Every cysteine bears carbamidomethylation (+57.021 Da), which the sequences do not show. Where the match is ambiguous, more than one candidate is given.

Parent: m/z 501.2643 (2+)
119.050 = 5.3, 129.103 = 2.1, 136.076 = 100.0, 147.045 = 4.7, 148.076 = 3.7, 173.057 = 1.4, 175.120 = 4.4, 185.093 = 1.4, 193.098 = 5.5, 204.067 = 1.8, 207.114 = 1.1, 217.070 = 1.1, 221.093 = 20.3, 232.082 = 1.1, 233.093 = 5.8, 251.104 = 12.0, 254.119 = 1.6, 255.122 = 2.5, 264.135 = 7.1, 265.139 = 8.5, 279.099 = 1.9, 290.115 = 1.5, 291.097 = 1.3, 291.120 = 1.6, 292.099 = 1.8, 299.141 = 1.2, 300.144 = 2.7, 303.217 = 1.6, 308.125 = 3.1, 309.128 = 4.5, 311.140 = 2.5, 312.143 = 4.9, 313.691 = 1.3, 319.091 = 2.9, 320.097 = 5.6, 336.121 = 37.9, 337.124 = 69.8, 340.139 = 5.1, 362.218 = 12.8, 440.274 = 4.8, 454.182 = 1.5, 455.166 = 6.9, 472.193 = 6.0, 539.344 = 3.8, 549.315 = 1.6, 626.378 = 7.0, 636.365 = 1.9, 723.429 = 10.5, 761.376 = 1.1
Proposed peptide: YDPSVHKR [firm, 99%]
Modified residues: none
Elemental formula: C44H68N14O13
Calculated monoisotopic mass: 1000.5090 Da
Precursor mass error: +5.0 ppm
Explained intensity: 40%
Backbone bonds with an ion: 6 of 7
Protein: Merlin (NF2, P35240)
Protein positions: 153-160
Measured neutral mass: 1000.514 Da
Residues the ladder does not order: Y1-D2
Fragment matches: imm(Y) 136.076; y(1) 175.120; a(2) 251.104; b(2) 279.099; y(2) 303.217; y(5)^2 313.691; y(6)^2 362.218; y(3) 440.274; y(4) 539.344; internal PSVHK 549.315; y(5) 626.378; y(6) 723.429

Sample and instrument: The sample comes from Homo sapiens. Fragmentation | HCD.